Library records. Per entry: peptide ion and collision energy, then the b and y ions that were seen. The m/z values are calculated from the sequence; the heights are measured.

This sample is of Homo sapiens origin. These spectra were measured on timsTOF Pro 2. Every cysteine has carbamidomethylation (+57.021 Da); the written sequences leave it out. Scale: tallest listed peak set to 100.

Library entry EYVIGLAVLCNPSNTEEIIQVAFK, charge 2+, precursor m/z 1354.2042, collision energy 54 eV
365.218: 82 <y3>
464.287: 64 <y4>
562.287: 100 <b5>
592.345: 47 <y5>
675.371: 73 <b6>
705.429: 53 <y6>
746.408: 84 <b7>
818.513: 53 <y7>
845.477: 89 <b8>
958.561: 22 <b9>
1076.599: 24 <y9>
1118.591: 24 <b10>
1232.634: 56 <b11>
1378.721: 47 <y12>
1475.774: 49 <y13>
1589.817: 24 <y14>

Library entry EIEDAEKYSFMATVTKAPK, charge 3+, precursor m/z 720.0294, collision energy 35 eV
243.134: 36 <b2>
244.166: 33 <y2>
315.203: 34 <y3>
322.211: 91 <y6++>
372.734: 30 <y7++>
408.253: 60 <y8++>
473.773: 57 <y9++>
487.203: 24 <b4>
544.345: 44 <y5>
643.414: 51 <y6>
736.403: 96 <y13++>
744.461: 24 <y7>
800.924: 46 <y14++>
815.378: 12 <b7>
815.499: 27 <y8>
858.395: 56 <b15++>
893.956: 26 <y16++>
946.539: 25 <y9>
958.477: 100 <y17++>
1065.474: 11 <b9>
1093.607: 24 <y10>
1180.639: 25 <y11>
1343.703: 27 <y12>

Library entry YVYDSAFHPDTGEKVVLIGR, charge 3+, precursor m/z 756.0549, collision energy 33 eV
263.139: 45 <b2>
345.224: 40 <y3>
392.774: 100 <y7++>
426.202: 85 <b3>
458.309: 20 <y4>
485.806: 68 <y9++>
536.330: 46 <y10++>
541.229: 9 <b4>
557.377: 42 <y5>
642.370: 95 <y12++>
656.445: 9 <y6>
710.899: 50 <y13++>
784.433: 63 <y14++>
784.540: 9 <y7>
805.860: 22 <b14++>
819.952: 36 <y15++>
846.367: 9 <b7>
855.394: 10 <b15++>
863.468: 41 <y16++>
920.981: 29 <y17++>
983.426: 51 <b8>
1002.513: 61 <y18++>
1052.047: 10 <y19++>
1071.652: 21 <y10>
1195.505: 22 <b10>
1283.732: 35 <y12>
1353.575: 9 <b12>
1420.791: 11 <y13>
1482.617: 32 <b13>

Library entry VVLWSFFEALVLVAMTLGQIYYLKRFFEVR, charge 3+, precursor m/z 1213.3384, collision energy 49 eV
274.187: 38 <y2>
312.228: 100 <b3>
498.307: 41 <b4>
585.340: 16 <b5>
629.359: 31 <y9++>
732.408: 18 <b6>
916.515: 37 <y14++>
1068.077: 34 <y17++>
1079.556: 25 <b9>
1117.611: 72 <y18++>
1174.153: 69 <y19++>
1192.640: 46 <b10>
1223.688: 37 <y20++>
1280.230: 50 <y21++>
1380.270: 88 <y23++>
1453.804: 72 <y24++>
1527.338: 16 <y25++>
1570.854: 68 <y26++>

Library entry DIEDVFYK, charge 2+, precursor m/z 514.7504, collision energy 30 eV
310.176: 34 <y2>
457.245: 100 <y3>
556.313: 86 <y4>
671.340: 31 <y5>
800.383: 55 <y6>

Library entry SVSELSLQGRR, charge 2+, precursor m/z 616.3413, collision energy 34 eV
274.140: 94 <b3>
388.242: 51 <y3>
403.182: 22 <b4>
516.266: 67 <b5>
516.300: 47 <y4>
629.384: 100 <y5>
1045.575: 75 <y9>
1057.564: 59 <b10>

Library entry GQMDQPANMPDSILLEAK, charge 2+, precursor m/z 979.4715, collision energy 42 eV
460.277: 89 <y4>
560.213: 44 <b5>
573.361: 100 <y5>
1116.597: 87 <y10>
1398.730: 41 <y13>
1498.667: 19 <b14>
1526.788: 19 <y14>

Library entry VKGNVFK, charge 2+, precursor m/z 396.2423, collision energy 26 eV
294.181: 75 <y2>
393.250: 20 <y3>
399.235: 26 <b4>
507.293: 26 <y4>
564.314: 100 <y5>
645.372: 5 <b6>
692.409: 31 <y6>